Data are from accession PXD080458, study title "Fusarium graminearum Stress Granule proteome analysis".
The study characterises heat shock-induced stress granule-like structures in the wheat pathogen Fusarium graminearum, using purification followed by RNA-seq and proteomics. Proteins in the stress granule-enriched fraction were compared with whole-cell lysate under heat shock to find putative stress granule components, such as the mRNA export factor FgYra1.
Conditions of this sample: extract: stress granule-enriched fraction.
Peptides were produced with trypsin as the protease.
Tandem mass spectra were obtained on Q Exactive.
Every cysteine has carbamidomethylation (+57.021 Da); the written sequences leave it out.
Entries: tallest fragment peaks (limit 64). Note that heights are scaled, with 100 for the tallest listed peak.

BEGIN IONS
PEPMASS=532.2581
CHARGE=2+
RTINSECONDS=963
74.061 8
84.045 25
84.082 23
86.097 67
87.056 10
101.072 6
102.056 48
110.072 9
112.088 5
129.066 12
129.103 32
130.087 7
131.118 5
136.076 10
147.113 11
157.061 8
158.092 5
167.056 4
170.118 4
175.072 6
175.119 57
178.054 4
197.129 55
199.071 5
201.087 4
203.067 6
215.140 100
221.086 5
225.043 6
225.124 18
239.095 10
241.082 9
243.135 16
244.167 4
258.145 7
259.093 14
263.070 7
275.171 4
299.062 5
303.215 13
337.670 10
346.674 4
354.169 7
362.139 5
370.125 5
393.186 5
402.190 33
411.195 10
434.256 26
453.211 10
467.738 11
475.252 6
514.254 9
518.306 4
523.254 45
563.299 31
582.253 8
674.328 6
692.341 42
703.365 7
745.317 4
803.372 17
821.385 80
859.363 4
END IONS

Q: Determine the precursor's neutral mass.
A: With 1.00728 as the proton mass, (m/z − 1.00728) × 2 = 1062.502 Da.

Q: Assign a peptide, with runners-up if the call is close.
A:
- EIEEEMKR, probability 99%

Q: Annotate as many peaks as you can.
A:
immonium E-H2O: 84.045
immonium K-NH3: 84.082
immonium L/I: 86.097
a1: 102.056
immonium R-NH3: 112.088
y1-NH3: 158.092
y1: 175.119
a2: 215.140
b2-H2O: 225.124
internal-EE-H2O: 241.082
b2: 243.135
internal-EE: 259.093
y2: 303.215
y5-H2O^2: 337.670
y5^2: 346.674
b3-H2O: 354.169
y6-H2O^2: 402.190
y6^2: 411.195
y3: 434.256
y7^2: 467.738
precursor-H2O^2: 523.254
y4: 563.299
y5-H2O: 674.328
y5: 692.341
y6-H2O: 803.372
y6: 821.385

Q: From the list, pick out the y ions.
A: y1, y2, y3, y4, y5, y6 and y7.

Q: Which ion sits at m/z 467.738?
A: The peak at m/z 467.738 belongs to y7^2, i.e. the last 7 residues (IEEEMKR), charge 2+.

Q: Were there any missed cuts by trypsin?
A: 1; cleavage was missed after K7.